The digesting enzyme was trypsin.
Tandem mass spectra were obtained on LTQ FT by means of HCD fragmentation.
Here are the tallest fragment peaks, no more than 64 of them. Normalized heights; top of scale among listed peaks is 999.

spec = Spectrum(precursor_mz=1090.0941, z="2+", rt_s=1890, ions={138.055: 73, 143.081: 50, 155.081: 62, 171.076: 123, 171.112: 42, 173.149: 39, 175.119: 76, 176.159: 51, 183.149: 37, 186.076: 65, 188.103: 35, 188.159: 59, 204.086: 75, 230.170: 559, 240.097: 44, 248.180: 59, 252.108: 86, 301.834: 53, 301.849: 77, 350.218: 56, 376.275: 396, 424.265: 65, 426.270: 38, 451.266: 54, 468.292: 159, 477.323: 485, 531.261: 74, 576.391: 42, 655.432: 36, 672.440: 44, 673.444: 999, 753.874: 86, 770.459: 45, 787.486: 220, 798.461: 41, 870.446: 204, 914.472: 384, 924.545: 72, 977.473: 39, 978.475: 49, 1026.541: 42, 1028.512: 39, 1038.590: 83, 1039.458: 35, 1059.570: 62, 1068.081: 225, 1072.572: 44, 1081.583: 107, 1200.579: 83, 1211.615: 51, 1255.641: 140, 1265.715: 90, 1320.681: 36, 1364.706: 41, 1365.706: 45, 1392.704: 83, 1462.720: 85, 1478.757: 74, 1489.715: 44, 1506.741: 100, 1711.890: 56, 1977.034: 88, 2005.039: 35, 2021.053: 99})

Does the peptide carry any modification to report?
Modified: yes (a TMT 6/10/11-plex tag on K17).

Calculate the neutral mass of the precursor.
Neutral mass: 2178.174 Da; formula: (m/z − 1.00728) × 2.

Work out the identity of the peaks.
y1 +K(tmt) (376.28), y2 +T (477.32), y3 +V (576.39), y4 +P (673.44), y5 +N (787.49), y6 +H (924.55), y7 +N (1038.59), y9 +NI (1265.72), y13 (1711.89), b4 (468.29), b8 (914.47), b9 +N (1028.51), b11 +IN (1255.64), b12 +H (1392.70), b13 +N (1506.74), b13^2 (753.87), y4-H2O (655.43), y5-NH3 (770.46), b4-NH3 (451.27), b13-NH3 (1489.72), a2 (171.11), a12 (1364.71), parent-NH3^2 (1081.58), int(NH) (252.11), tag ion (230.17), a12 M+1 (1365.71)

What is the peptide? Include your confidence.
TPLRPFSDNINHNPVTK(tmt) [99%]

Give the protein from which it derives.
Hemocyanin type 1 (A0A7R6RYX0), residues 2753 to 2769.